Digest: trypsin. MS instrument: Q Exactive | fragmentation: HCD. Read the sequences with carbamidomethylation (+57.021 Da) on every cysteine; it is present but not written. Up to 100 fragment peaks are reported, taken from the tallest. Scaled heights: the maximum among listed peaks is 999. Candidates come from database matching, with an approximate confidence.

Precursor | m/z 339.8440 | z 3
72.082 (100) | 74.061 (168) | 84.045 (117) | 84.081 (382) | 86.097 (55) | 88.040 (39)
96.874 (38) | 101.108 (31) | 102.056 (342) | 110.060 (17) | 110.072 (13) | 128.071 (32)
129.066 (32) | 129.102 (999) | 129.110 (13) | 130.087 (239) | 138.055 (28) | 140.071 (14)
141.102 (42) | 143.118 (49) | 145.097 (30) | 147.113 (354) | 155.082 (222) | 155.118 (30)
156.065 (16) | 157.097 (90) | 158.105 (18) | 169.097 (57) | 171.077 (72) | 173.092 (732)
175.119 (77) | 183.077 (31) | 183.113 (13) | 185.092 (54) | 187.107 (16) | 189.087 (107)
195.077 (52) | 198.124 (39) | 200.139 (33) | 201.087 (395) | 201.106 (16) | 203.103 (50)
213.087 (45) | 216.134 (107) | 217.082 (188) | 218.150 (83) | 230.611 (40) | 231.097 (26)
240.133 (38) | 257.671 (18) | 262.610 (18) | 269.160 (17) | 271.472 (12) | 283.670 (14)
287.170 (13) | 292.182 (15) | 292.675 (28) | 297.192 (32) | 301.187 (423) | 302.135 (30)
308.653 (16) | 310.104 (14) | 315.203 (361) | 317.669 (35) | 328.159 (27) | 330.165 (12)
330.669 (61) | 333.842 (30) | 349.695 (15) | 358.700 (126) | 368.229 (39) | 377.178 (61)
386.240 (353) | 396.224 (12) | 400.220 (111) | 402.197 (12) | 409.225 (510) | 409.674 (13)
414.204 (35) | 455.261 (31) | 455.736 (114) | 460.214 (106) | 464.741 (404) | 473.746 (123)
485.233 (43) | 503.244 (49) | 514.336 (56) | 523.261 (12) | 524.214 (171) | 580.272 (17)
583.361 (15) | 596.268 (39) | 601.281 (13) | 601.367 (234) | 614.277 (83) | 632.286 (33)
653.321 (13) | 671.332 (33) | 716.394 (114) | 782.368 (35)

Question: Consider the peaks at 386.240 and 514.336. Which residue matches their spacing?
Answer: Measured gap 128.096 versus residue mass 128.095: a match to lysine (K).

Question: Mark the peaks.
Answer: y1 +K at 147.113, y1^2 at 74.061, y2 +A at 218.150, y3 +P at 315.203, y3^2 at 158.105, y4 +A at 386.240, y5 +K at 514.336, y5^2 at 257.671, y6 +S at 601.367, y6^2 at 301.187, y7 +D at 716.394, y7^2 at 358.700, y8^2 +T at 409.225, y9^2 +E at 473.746, b2 +AE at 201.087, b3 +T at 302.135, b6 +DSK at 632.286, y1-18 at 129.102, y1-17 at 130.087, y2-18 at 200.139, y3-18 at 297.192, y4-18 at 368.229, y6-18 at 583.361, y6-18^2 at 292.182, y6-17^2 at 292.675, y7-18^2 at 349.695, y8-18^2 at 400.220, y9-18^2 at 464.741, b2-18 at 183.077, b6-18 at 614.277, b8-18 at 782.368, a2 at 173.092, precursor-18^3 at 333.842, int. AP-28 at 141.102, int. AP at 169.097, int. TD-28 at 189.087, int. SK-18 at 198.124, int. ET-28 at 203.103, int. ET-18 at 213.087, int. SK at 216.134, int. TD at 217.082, int. ET at 231.097, int. APA at 240.133, int. SKA-18 at 269.160, int. SKA at 287.170, int. DSKA at 402.197, E-18 immonium at 84.045, K-17 immonium at 84.081, D immonium at 88.040, K immonium at 101.108, E immonium at 102.056

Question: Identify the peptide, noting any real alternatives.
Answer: AETDSKAPAK (90%)

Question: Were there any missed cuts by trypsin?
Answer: 1 altogether: after K6.

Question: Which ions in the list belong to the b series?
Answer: b2, b3 and b6.

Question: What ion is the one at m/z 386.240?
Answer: At m/z 386.240 the ion is y4, which denotes the last 4 residues (APAK), charge 1+.

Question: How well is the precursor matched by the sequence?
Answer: Computed m/z 339.8452, giving -3.6 ppm error.